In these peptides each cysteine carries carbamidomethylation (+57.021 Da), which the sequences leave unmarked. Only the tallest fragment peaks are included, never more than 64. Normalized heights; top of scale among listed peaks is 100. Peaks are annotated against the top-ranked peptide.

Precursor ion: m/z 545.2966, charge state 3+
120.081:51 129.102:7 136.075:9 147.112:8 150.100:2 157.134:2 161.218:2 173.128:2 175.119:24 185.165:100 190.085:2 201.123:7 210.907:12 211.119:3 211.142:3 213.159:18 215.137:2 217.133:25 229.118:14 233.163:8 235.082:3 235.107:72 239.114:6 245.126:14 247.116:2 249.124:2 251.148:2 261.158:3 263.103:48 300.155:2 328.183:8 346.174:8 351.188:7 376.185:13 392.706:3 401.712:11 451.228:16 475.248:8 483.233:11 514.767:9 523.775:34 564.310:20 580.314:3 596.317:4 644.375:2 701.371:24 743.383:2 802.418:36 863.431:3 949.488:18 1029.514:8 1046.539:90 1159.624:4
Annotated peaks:
- 175.119: y1+
- 451.228: y3+
- 564.310: y4+
- 701.371: y5+
- 351.188: y5++
- 802.418: y6+
- 401.712: y6++
- 949.488: y7+
- 1046.539: y8+
- 523.775: y8++
- 1159.624: y9+
- 580.314: y9++
- 213.159: b2+
- 328.183: b3+
- 475.248: b4+
- 392.706: y6-H2O++
- 1029.514: y8-NH3+
- 514.767: y8-H2O++
- 185.165: a2+
- 201.123: internal ID-CO
- 211.119: internal TH-CO
- 211.142: internal LP
- 217.133: internal PF-CO
- 229.118: internal ID
- 233.163: internal FL-CO
- 235.107: internal DF-CO
- 239.114: internal TH
- 245.126: internal PF
- 249.124: internal FT
- 251.148: internal HI
- 261.158: internal FL
- 263.103: internal DF
- 346.174: internal PFT
- 376.185: internal IDF
- 483.233: internal PFTH
- 596.317: internal PFTHI
- 743.383: internal PFTHIF
- 120.081: F immonium
Sequences that fit:
  VIDFLPFTHIFER: 99%
Modified residues: none
Monoisotopic mass: 1632.8664 Da
Stretches of unproven order: V1-I2, F11-E12

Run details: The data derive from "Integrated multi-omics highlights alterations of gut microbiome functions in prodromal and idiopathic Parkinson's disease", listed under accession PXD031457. Recorded for this sample: organism: human gut metagenome; material: feces. Proteolysis: trypsin. Acquisition was done on Q Exactive HF.